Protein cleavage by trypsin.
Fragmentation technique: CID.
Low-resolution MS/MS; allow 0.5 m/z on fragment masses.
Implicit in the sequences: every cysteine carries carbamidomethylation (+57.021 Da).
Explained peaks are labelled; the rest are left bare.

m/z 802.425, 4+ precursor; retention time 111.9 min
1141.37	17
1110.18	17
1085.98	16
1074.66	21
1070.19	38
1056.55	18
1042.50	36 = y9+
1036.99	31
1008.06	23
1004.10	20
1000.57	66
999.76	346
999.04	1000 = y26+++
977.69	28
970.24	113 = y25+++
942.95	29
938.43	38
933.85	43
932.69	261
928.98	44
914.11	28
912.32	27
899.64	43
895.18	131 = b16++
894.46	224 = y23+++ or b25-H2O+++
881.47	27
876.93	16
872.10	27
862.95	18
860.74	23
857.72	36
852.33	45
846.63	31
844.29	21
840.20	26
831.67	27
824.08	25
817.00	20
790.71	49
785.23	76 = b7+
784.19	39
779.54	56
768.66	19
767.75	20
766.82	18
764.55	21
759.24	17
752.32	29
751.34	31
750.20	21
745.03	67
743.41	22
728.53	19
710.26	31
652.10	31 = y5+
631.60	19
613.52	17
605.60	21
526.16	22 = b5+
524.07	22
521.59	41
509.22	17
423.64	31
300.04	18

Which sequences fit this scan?
  VISLICVAVWLINIGHFNDPVHGGSWFR (99%)